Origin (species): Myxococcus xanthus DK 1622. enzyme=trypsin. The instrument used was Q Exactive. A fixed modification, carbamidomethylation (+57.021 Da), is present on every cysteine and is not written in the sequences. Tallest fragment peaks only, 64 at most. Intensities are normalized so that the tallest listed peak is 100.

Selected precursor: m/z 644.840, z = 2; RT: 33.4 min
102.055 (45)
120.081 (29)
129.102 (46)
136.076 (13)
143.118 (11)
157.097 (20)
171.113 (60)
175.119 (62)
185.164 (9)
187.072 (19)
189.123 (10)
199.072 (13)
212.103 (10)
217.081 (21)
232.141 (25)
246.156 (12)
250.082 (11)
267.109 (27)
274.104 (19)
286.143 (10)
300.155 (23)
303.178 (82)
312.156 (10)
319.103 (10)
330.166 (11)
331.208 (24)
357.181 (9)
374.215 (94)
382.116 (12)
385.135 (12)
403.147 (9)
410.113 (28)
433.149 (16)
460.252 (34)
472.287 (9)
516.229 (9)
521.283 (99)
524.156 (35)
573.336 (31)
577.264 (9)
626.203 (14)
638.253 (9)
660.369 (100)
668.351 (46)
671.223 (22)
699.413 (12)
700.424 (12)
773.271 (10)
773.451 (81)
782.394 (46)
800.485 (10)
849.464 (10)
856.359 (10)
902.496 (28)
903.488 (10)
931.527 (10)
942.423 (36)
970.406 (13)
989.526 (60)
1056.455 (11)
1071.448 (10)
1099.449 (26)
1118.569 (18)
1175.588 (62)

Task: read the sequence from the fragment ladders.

The precursor has m/z 644.840 and charge 2+, which gives a neutral mass of 1287.665 Da.

Here is the y series, read from the C-terminus and starting from water plus a proton (19.018):
y1 175.119: +156.101 = R
y2 232.141: +57.022 = G
y3 331.208: +99.067 = V
y4 460.252: +129.044 = E
y5 573.336: +113.084 = L/I
y6 660.369: +87.033 = S
y7 773.451: +113.082 = L/I
y8 902.496: +129.045 = E
y9 989.526: +87.030 = S
y10 1118.569: +129.043 = E
y11 1175.588: +57.019 = G
End of the y ladder to MH+: 113.08 = L/I

Starting from a proton (1.007), the b series reads from the N-terminus:
b2 171.113: +170.106 = tentatively A + V, or G + L/I, order unknown
b3 300.155: +129.042 = E
b5 516.229: +216.074 = tentatively D + T, or E + S, order unknown

The peptide comes out as IGESELSIEVGR, calculated mass 1287.667 Da. Note that the steps do not separate L from I.

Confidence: 99%
Explained peaks: 102.06 (immonium E); 143.12 (a2); 171.11 (b2); 175.12 (y1); 232.14 (y2); 274.10 (internal-GES); 300.16 (b3); 312.16 (internal-SEL-H2O); 330.17 (internal-SEL); 331.21 (y3); 403.15 (internal-GESE); 460.25 (y4); 516.23 (b5); 573.34 (y5); 660.37 (y6); 773.45 (y7); 902.50 (y8); 989.53 (y9); 1118.57 (y10); 1175.59 (y11)